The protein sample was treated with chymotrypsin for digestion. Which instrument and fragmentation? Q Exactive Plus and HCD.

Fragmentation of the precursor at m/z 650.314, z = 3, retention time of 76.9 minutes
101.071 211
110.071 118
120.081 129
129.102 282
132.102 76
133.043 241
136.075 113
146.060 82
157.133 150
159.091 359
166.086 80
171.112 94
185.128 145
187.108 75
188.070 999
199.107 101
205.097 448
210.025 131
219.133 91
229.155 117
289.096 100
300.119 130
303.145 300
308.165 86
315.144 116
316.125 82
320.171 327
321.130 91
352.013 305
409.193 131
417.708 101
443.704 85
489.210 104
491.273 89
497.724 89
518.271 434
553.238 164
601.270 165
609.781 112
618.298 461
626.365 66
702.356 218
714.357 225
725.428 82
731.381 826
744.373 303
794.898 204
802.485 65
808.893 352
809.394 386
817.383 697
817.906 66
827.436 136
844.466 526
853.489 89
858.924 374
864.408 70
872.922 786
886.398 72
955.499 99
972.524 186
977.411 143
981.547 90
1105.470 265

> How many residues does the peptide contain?
Its length is 15 residues.

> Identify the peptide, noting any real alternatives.
YRPTPSDC[+57.0215]QLLREQW
Estimated confidence: very strong

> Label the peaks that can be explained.
101.071 imm. Q | 133.043 imm. C(cam) | 136.075 imm. Y | 159.091 imm. W | 171.112 int PT-CO | 199.107 int PT | 205.097 y1+ | 289.096 int C[+57.0215]Q | 300.119 int PSD | 303.145 b2-NH3+ | 308.165 b5++ | 315.144 y2-H2O+ | 316.125 y2-NH3+ | 320.171 b2+ | 409.193 b7++ | 489.210 b8++ | 518.271 b4+ | 553.238 b9++ | 601.270 y4-NH3+ | 609.781 b10++ | 618.298 y4+ | 702.356 b6+ | 714.357 y5-NH3+ | 731.381 y5+ | 744.373 b12++ | 808.893 b13++ | 809.394 b13++ isotope | 817.383 b7+ | 827.436 y6-NH3+ | 844.466 y6+ | 864.408 b14-NH3++ | 872.922 b14++ | 955.499 y7-NH3+ | 972.524 y7+ | 977.411 b8+ | 1105.470 b9+

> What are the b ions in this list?
b2, b4, b5, b6, b7, b8, b9, b10, b12, b13 and b14.

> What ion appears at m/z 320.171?
m/z 320.171 is identified as b2+, representing the first 2 residues (YR), charge 1+.

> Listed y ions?
y1, y4, y5, y6 and y7.

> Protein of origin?
Arf-GAP with dual PH domain-containing protein 1 (ADAP1, O75689), residues 94 to 108.